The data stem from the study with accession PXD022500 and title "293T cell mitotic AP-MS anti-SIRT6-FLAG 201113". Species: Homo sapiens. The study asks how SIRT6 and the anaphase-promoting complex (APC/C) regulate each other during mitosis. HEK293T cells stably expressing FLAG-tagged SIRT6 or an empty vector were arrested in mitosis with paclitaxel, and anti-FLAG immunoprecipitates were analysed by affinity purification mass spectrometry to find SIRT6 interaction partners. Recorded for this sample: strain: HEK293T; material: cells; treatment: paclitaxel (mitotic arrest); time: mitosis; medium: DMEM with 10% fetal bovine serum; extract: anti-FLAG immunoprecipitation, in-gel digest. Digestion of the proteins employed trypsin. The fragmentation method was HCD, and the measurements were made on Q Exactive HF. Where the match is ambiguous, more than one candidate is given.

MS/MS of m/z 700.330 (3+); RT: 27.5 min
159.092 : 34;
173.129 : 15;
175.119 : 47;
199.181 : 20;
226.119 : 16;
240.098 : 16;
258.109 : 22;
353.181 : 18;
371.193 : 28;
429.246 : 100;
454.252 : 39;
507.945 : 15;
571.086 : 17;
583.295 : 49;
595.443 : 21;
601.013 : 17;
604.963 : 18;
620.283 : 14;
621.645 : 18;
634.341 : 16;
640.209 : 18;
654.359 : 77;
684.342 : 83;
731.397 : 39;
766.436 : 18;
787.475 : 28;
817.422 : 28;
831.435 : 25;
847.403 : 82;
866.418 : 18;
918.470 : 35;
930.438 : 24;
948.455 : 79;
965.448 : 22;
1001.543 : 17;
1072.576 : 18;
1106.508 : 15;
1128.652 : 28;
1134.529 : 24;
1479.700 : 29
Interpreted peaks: y1 +R = 175.119, y4 +AAH = 454.252, y5 +E = 583.295, y6 +T = 684.342, y7 +Y = 847.403, y8 +T = 948.455, y9 +W = 1134.529, y12 +PTF = 1479.700, b6 = 620.283, b9 +PTF = 965.448, y8-H2O = 930.438, W immonium = 159.092
Match: [Carbamidomethyl]-SPGPSHPTFWTYTEAAHR
Probability correct: 30%
Other possibilities: SPGPSH[Carbamidomethyl]PTFWTYTEAAHR, probability 5%; another sequence or form, probability 65%
Precursor neutral mass: 2097.968 Da